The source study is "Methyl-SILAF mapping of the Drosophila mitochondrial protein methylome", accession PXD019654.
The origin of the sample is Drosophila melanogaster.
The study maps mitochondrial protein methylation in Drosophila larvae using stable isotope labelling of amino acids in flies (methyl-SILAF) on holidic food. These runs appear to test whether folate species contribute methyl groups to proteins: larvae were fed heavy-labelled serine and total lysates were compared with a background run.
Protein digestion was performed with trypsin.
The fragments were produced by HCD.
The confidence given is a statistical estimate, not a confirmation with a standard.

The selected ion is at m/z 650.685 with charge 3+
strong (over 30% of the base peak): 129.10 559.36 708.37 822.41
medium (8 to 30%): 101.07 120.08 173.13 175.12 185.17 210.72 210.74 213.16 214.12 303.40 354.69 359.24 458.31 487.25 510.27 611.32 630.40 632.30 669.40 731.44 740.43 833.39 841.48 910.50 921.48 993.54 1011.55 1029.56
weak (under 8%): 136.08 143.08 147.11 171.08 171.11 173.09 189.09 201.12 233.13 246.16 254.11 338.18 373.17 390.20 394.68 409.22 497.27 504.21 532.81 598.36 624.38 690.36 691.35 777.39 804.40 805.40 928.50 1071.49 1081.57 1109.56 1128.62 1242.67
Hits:
* KVGLAEAATSTVNPTTAYR, 99%
Chemical formula: C84H140N24O29
Calculated mass: 1949.0218 Da
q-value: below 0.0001
Explained peaks:
175.12,y1
338.18,y2
409.22,y3
510.27,y4
611.32,y5
708.37,y6
354.69,y6²⁺
822.41,y7
921.48,y8
1109.56,y10
598.36,b6
669.40,b7
740.43,b8
841.48,b9
928.50,b10
1029.56,b11
1128.62,b12
1242.67,b13
690.36,y6-H2O
804.40,y7-H2O
910.50,b10-H2O
1011.55,b11-H2O
143.08,int. AA
171.08,int. TS-H2O
171.11,int. GL
173.09,int. AT
173.13,int. TV-CO
189.09,int. TS
201.12,int. TV
214.12,int. VN
373.17,int. EAAT
136.08,imm Y